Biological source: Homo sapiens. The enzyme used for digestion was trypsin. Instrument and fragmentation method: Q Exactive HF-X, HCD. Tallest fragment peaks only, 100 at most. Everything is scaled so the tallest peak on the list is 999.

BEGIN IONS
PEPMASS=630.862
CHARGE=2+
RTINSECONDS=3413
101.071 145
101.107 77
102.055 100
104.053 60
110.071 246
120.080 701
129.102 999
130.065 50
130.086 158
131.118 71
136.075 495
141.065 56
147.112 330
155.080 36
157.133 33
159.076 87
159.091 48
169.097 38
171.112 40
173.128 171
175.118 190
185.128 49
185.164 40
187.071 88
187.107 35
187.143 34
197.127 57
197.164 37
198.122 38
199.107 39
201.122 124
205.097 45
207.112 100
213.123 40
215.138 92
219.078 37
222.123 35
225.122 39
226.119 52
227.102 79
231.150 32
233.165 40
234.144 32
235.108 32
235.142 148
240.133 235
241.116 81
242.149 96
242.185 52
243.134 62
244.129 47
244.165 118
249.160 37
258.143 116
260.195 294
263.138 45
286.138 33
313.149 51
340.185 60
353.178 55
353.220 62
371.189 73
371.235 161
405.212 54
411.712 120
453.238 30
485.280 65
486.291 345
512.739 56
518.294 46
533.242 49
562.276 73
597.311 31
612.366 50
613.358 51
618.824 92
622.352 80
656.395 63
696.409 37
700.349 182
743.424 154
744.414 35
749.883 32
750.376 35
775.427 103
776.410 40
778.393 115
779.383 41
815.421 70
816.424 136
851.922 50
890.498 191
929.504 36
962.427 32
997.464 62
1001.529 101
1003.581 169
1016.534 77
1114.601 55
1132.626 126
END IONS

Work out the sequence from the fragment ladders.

Precursor m/z = 630.862, charge = 2+, neutral mass = 1259.709 Da.

y ions in order from the C-terminus, measured from water plus a proton (19.018):
y1 147.112: +128.094 = K
y2 260.195: +113.083 = L/I
y4 486.291: +226.096 = tentatively E + P, order unknown
y6 656.395: +170.104 = tentatively A + V, or G + L/I, order unknown
y7 743.424: +87.029 = S
y8 890.498: +147.074 = F
y9 1003.581: +113.083 = L/I
y10 1132.626: +129.045 = E
MH+ - last y ion: 128.09 = K

b ions, from the N-terminus, starting at a proton (1.007):
b2 258.143: +257.136 = tentatively A + W, or E + K, or R + T, order unknown
b3 371.235: +113.092 = L/I
b4 518.294: +147.059 = F
b? 775.427: +257.133 = tentatively A + W, or E + K, or R + T, order unknown
b? 1001.529: +226.102 = tentatively E + P, order unknown
b? 1114.601: +113.072 = L/I
Spacing between the final b ion and MH+ minus water: 128.11 = K

That gives KELFS<gap 170.104><gap 226.102>LK; these steps do not settle the rest. L = Leu or Ile.

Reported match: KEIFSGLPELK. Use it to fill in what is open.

170.104 Da is GL, whose residues add up to 170.106.
226.102 Da is PE, whose residues add up to 226.095.
The whole peptide comes to 1259.713 Da, against 1259.709 measured.

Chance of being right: 99%
Fragment annotation: 101.107 [a1]; 102.055 [imm E]; 120.080 [imm F]; 129.102 [y1-H2O]; 130.086 [y1-NH3]; 147.112 [y1]; 240.133 [b2-H2O]; 241.116 [b2-NH3]; 242.185 [y2-H2O]; 258.143 [b2]; 260.195 [y2]; 340.185 [internal-LPE]; 353.220 [b3-H2O]; 371.235 [b3]; 405.212 [internal-IFSG]; 486.291 [y4]; 518.294 [b4]; 622.352 [p-NH3++]; 656.395 [y6]; 743.424 [y7]; 775.427 [b7]; 890.498 [y8]; 1001.529 [b9]; 1003.581 [y9]; 1114.601 [b10]; 1132.626 [y10]